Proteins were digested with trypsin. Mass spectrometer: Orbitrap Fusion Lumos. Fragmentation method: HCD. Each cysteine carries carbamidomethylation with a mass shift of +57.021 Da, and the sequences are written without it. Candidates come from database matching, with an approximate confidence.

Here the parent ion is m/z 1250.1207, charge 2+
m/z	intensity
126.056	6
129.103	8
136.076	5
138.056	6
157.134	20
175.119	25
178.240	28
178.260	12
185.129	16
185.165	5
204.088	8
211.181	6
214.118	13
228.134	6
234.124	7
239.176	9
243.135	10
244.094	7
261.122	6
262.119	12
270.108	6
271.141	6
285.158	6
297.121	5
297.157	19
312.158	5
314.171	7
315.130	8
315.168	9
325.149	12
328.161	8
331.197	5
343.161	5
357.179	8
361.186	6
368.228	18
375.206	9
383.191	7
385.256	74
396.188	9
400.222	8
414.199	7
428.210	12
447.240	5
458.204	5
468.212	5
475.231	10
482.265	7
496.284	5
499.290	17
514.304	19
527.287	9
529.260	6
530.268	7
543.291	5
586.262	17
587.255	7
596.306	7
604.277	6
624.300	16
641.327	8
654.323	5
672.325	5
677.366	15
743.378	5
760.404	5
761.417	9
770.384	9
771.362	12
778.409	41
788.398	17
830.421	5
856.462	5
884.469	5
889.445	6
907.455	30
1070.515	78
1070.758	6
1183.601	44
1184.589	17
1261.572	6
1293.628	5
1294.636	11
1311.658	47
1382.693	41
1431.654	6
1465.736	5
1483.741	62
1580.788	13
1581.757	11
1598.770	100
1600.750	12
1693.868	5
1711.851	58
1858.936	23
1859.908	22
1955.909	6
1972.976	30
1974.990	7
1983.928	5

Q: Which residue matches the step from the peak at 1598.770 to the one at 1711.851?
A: Peak-to-peak difference 113.081; matches leucine or isoleucine (L/I), residue mass 113.084.

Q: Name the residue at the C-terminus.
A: R, arginine.

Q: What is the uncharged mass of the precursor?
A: 2498.227 Da, obtained as 2 × (m/z − 1.00728).

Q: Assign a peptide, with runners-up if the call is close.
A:
  ALEGGVNFIDTAQIYETYEPIR [almost certain, 99%]

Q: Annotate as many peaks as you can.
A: imm(Y) 136.076, a2 157.134, y1 175.119, b2 185.129, int VN 214.118, int NF-CO 234.124, int LE 243.135, int EGG 244.094, int NF 262.119, int GVN 271.141, b3 314.171, int GGVN 328.161, int EGGV 343.161, int LEGG 357.179, int VNF 361.186, y3-NH3 368.228, int NFI 375.206, y3 385.256, a5 400.222, b5 428.210, y4-H2O 496.284, a6 499.290, y4 514.304, b6 527.287, b7-NH3 624.300, b7 641.327, y5 677.366, y6-H2O 760.404, b8-H2O 770.384, b8-NH3 771.362, y6 778.409, b8 788.398, y7-H2O 889.445, y7 907.455, y8 1070.515, y9 1183.601, y10-NH3 1294.636, y10 1311.658, y11 1382.693, y12-H2O 1465.736, y12 1483.741, y13-NH3 1581.757, y13 1598.770, y14 1711.851, y15 1858.936, y16 1972.976

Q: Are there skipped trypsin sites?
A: No, none.

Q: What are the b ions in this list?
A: b2, b3, b5, b6, b7 and b8.

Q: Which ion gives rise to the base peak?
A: Assignment for m/z 1598.770: y13, i.e. the last 13 residues (DTAQIYETYEPIR), charge 1+.